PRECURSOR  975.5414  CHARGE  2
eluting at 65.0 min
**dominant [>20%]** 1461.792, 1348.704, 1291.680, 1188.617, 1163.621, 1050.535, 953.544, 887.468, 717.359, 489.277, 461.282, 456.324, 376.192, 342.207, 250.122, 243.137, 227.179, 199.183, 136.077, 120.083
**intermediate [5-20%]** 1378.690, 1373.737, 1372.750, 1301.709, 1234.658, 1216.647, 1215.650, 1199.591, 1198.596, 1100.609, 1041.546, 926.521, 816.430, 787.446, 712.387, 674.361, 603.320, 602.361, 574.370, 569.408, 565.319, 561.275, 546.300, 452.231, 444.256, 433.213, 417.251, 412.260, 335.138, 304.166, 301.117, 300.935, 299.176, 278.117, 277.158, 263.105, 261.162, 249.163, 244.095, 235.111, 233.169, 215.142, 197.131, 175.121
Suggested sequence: ILDFLGGAIYAVNGEIER (fairly confident, 90%)
PTMs: none
Chemical formula: C89H140N22O27
Theoretical neutral mass: 1949.0258 Da
Precursor error: +21.7 ppm
Matched intensity: 68%
Cleavages seen: 16 of 17
Neutral mass: 1949.068 Da
Order not shown by the fragments: none
Ion assignments: 120.083 (immonium F), 136.077 (immonium Y), 175.121 (y(1)), 199.183 (a(2)), 227.179 (b(2)), 233.169 (FL-CO internal), 235.111 (YA internal), 249.163 (IY-CO internal), 261.162 (FL internal), 263.105 (DF internal), 277.158 (IY internal), 299.176 (LGGA internal), 301.117 (NGE internal), 304.166 (y(2)), 342.207 (b(3)), 376.192 (LDF internal), 417.251 (y(3)), 433.213 (DFLG internal), 461.282 (a(4)), 489.277 (b(4)), 546.300 (y(4)), 574.370 (a(5)), 602.361 (b(5)), 603.320 (y(5)), 717.359 (y(6)), 787.446 (b(8)), 816.430 (y(7)), 887.468 (y(8)), 1050.535 (y(9)), 1163.621 (y(10)), 1216.647 (y(11)-H2O), 1234.658 (y(11)), 1291.680 (y(12)), 1348.704 (y(13)), 1461.792 (y(14))
Further peaks fit a co-eluting peptide: ELLSEYDFPGDDIPVLK, 2+, precursor 975.51. Ions: 243.137 (b(2)), 456.324 (y(4)), 569.408 (y(5)), 953.544 (y(9)), 1100.609 (y(10))

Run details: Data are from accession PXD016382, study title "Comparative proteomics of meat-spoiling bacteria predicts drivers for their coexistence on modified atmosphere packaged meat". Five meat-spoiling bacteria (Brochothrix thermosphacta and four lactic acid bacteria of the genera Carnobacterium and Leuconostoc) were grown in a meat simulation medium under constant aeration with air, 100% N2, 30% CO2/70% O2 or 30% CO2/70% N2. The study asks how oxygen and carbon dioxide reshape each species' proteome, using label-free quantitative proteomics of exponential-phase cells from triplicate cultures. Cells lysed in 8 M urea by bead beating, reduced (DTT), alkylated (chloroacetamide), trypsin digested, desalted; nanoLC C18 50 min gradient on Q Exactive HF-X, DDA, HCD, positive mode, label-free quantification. Experimental condition: material: bacterial cells; medium: meat simulation medium; time: exponential growth phase. The proteins had been digested by trypsin. Precursors were fragmented using HCD; instrument: Q Exactive HF-X.